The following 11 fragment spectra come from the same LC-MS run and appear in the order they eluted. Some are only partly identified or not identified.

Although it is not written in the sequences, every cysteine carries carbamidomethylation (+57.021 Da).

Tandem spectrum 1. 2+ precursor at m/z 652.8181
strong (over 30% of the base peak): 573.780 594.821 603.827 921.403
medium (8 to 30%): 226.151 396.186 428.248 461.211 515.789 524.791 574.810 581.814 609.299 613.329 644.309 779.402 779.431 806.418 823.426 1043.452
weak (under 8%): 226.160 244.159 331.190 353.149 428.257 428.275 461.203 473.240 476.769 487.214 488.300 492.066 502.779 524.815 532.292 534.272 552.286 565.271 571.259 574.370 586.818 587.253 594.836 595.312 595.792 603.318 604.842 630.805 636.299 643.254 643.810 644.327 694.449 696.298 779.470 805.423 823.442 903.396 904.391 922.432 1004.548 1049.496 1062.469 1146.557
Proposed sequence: none found
Precursor neutral mass: 1303.622 Da

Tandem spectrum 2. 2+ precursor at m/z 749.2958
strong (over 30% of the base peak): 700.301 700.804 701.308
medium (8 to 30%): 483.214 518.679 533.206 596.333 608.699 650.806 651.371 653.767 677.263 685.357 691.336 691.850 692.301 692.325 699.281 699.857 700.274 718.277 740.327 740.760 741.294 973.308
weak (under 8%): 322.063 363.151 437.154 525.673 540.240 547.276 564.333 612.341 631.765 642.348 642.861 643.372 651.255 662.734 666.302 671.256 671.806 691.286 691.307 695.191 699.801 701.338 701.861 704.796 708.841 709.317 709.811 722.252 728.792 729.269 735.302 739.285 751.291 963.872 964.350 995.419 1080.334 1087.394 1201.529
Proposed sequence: unassigned
Precursor neutral mass: 1496.577 Da

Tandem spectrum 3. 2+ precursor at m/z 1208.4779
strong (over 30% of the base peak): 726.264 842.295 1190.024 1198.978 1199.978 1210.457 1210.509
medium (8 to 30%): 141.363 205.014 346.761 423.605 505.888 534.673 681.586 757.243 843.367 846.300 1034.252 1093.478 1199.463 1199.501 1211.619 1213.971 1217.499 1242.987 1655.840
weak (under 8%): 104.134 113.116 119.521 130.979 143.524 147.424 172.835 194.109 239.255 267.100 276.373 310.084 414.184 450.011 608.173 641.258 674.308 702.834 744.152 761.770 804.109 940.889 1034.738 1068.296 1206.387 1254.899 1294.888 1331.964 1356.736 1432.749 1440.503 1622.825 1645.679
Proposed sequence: unassigned
Precursor neutral mass: 2414.941 Da

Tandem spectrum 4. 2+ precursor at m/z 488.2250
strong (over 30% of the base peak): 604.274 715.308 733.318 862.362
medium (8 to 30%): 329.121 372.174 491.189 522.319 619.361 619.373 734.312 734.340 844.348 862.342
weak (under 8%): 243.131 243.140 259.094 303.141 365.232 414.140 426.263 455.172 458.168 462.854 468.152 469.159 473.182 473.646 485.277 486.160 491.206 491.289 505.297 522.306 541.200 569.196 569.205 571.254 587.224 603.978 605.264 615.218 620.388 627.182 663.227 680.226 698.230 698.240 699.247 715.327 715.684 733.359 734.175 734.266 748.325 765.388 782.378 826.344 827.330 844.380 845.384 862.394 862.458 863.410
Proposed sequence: LEELY(ph)TK 0.60
Precursor neutral mass: 974.435 Da
Explained peaks:
y5	733.318
y5-H2O	715.308
y4	604.274
y6	862.362
y6-H2O	844.348
y3	491.189
b3	372.174
ELY(ph) internal	486.160
EE internal	259.094
y3-H2O	473.182
b2	243.131
LY(ph)T internal	458.168
ELY(ph)-H2O internal	468.152

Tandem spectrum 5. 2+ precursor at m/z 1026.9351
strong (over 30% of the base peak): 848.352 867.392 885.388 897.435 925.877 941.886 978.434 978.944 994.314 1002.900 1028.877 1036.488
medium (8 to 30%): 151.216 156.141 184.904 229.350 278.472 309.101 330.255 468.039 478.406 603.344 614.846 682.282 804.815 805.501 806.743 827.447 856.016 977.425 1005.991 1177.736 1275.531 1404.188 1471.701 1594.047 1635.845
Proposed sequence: no reliable match
Precursor neutral mass: 2051.856 Da

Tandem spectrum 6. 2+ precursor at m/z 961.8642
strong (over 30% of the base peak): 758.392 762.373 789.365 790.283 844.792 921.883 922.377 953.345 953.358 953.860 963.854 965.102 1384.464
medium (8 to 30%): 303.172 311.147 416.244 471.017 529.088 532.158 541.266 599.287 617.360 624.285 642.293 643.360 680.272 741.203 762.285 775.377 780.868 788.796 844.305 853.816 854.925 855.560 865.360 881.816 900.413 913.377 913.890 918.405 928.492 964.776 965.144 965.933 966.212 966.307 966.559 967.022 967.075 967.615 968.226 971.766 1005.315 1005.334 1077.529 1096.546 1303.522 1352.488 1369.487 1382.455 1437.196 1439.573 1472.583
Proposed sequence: FAQHGTFEY(ph)EY(ph)SQR 0.70 / FAQHGTFEY(ph)EYS(ph)QR 0.15
The site of the modification is ambiguous.
Source protein: Splicing factor, proline- and glutamine-rich (SFPQ, P23246)
Precursor neutral mass: 1921.714 Da
Explained peaks (best match):
b7	789.365
precursor-NH3²⁺	953.345
y2	303.172
y5	762.285
y6	1005.315
b8	918.405
b8-H2O	900.413
y12-NH3²⁺	844.305
b6	642.293
y9	1382.455
b6-H2O	624.285

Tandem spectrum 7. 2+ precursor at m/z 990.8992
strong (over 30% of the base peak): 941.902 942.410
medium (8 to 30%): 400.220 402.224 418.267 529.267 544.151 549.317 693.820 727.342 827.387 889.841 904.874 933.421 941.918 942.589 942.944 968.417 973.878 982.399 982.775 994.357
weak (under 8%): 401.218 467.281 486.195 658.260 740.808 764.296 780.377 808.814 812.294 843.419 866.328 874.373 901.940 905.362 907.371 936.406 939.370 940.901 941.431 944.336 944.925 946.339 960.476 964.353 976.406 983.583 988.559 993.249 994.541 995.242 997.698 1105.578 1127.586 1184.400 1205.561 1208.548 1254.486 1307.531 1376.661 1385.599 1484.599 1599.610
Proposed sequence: TTKS(ph)PS(ph)DSGYSYETIGK 0.40 / TTKS(ph)PSDS(ph)GYSYETIGK 0.35
The site of the modification is ambiguous.
Precursor neutral mass: 1979.784 Da
Explained peaks (best match):
precursor-H3PO4²⁺	941.902
precursor-NH3²⁺	982.399
y15²⁺	889.841
b4-H3PO4	400.220
y4	418.267
b10	1184.400
b8-H3PO4	866.328
y8	960.476
y7-NH3	780.377
y13-H3PO4	1385.599

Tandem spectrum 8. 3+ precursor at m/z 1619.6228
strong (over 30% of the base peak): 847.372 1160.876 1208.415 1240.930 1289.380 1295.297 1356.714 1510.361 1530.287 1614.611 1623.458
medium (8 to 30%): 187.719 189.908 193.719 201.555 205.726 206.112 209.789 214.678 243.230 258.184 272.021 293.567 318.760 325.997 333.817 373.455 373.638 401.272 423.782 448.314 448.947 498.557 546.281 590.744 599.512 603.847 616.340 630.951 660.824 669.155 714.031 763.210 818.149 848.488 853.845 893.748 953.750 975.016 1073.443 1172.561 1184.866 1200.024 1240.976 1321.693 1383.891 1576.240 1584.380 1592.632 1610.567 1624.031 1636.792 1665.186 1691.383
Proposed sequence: unidentified
Precursor neutral mass: 4855.847 Da

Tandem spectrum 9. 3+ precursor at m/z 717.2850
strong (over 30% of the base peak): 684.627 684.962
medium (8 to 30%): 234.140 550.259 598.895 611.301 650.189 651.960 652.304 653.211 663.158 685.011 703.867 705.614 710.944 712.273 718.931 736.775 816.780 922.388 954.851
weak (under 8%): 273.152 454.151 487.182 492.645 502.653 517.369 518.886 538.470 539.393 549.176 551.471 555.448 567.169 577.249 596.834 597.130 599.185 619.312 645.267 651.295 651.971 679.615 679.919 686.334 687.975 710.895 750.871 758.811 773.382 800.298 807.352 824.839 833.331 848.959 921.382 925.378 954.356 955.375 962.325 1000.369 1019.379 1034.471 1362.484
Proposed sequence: none found
Precursor neutral mass: 2148.833 Da

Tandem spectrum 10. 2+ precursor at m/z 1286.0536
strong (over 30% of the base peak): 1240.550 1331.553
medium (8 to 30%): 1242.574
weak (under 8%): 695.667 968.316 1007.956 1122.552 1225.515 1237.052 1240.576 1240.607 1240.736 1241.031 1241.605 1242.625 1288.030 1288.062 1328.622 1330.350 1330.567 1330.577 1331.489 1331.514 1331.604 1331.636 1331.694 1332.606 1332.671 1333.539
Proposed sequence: no reliable match
Precursor neutral mass: 2570.093 Da

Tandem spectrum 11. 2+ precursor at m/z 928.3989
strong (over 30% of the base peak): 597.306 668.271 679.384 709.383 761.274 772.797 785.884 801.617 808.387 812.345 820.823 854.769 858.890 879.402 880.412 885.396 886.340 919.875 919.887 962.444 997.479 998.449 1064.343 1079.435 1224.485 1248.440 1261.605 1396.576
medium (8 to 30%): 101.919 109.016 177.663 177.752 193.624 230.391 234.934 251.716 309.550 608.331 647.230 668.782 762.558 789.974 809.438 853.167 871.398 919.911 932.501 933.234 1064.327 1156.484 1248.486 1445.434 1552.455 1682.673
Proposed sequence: AY(ph)HNSPAY(ph)LAYINAK 0.25 / AY(ph)HNS(ph)PAYLAYINAK 0.25 / AYHNS(ph)PAY(ph)LAYINAK 0.05
The site of the modification is ambiguous.
Precursor neutral mass: 1854.783 Da
Explained peaks (best match):
precursor-H3PO4²⁺	879.402
b10	1248.440
precursor-NH3²⁺	919.887
y6	679.384
b8	1064.327
y5	608.331

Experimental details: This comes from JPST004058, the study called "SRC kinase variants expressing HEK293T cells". organism=Homo sapiens. Recorded for this sample: strain: HEK293T; material: cell lysate; extract: TiO2 phosphopeptide enrichment. Proteins were subjected to digestion with trypsin.